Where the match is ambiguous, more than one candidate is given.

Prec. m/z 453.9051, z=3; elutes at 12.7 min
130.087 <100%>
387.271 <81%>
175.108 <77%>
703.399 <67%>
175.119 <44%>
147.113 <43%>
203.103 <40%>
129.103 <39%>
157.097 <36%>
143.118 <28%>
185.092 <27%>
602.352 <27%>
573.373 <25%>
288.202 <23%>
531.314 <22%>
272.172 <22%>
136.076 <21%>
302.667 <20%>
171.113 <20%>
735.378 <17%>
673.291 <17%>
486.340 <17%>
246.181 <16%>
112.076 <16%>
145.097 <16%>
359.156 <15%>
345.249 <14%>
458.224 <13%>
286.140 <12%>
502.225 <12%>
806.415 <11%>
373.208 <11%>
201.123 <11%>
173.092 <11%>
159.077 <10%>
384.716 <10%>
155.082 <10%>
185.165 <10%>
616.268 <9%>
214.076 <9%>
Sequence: TRDENGNSVVLR, almost certain
Mods: none; Monoisotopic mass: 1358.6902 Da; Cleavages seen: 8 of 11; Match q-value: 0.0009; Order taken from the database: T1-E4
Ion assignments: 175.12 (y1) | 288.20 (y2) | 387.27 (y3) | 486.34 (y4) | 502.23 (b4) | 573.37 (y5) | 616.27 (b5) | 673.29 (b6)

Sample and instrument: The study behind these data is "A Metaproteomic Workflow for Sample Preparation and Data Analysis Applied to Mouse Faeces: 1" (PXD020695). Sample conditions: organism: mouse gut metagenome; material: faeces. For digestion, trypsin was used. The instrument was Q Exactive HF, and the fragmentation method was HCD.